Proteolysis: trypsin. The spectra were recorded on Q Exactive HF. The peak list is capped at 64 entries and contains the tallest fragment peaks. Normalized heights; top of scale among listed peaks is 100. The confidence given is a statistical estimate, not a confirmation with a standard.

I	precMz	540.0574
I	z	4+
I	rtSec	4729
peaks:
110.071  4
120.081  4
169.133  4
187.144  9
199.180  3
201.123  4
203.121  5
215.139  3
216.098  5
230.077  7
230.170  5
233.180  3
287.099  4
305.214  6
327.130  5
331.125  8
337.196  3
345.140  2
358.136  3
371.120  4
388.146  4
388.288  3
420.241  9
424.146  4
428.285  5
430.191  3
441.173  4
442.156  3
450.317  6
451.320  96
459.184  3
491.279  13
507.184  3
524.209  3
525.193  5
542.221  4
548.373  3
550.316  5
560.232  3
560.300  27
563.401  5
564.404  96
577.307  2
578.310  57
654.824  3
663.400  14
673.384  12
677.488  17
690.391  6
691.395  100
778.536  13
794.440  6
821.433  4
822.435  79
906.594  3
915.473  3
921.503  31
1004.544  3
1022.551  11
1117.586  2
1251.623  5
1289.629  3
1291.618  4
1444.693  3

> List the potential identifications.
[+304.2071]-DASLMVTNDGATILK[+304.2071] (99%)

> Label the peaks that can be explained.
187.14 internal TI-CO | 201.12 internal SL | 215.14 internal TI | 216.10 internal TN | 230.08 internal ND | 287.10 internal NDG | 305.21 intact tag | 331.13 internal TND | 345.14 internal DGAT | 358.14 internal NDGA | 388.15 internal TNDG | 420.24 b1 | 430.19 internal VTND | 451.32 y1 | 491.28 b2 | 550.32 a3 | 560.30 b3-H2O | 564.40 y2 | 578.31 b3 | 663.40 a4 | 673.38 b4-H2O | 677.49 y3 | 691.40 b4 | 778.54 y4 | 794.44 a5 | 822.44 b5 | 906.59 y6 | 921.50 b6 | 1004.54 b7-H2O | 1022.55 b7 | 1251.62 b9 | 1291.62 b10-NH3

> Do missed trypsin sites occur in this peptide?
No missed cleavages.

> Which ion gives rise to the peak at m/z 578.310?
The peak at m/z 578.310 is b3: the first 3 residues (DAS), charge 1+.

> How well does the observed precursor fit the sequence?
Since the calculated m/z is 540.0575, the error works out to -0.1 ppm.

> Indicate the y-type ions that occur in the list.
y1, y2, y3, y4 and y6.